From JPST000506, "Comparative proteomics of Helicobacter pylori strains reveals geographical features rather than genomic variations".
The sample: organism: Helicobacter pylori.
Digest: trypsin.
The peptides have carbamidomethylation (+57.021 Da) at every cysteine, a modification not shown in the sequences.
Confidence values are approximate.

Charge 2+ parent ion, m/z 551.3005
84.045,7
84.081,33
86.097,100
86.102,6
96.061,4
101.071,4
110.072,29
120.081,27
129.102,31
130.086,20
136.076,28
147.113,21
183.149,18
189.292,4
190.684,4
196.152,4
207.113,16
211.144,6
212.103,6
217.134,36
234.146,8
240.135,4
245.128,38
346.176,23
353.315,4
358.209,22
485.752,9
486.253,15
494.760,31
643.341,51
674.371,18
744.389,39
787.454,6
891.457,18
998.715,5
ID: IPFTPTSPNK (99%)
Mods: none
Elemental formula: C51H80N12O15
Calculated monoisotopic mass: 1100.5866 Da
Bond coverage: 6 of 9
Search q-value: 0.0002
Observed mass: 1100.586 Da
Stretches of unproven order: P5-S7, P8-N9
Fragment matches:
immonium K-17	84.081
immonium L/I	86.097
immonium F	120.081
y1-18	129.102
y1-17	130.086
y1	147.113
a2	183.149
b2	211.144
PN internal	212.103
PF-28 internal	217.134
PF internal	245.128
PFT internal	346.176
b3	358.209
y9-18^2	485.752
y9^2	494.760
y6	643.341
b7	744.389
y8	891.457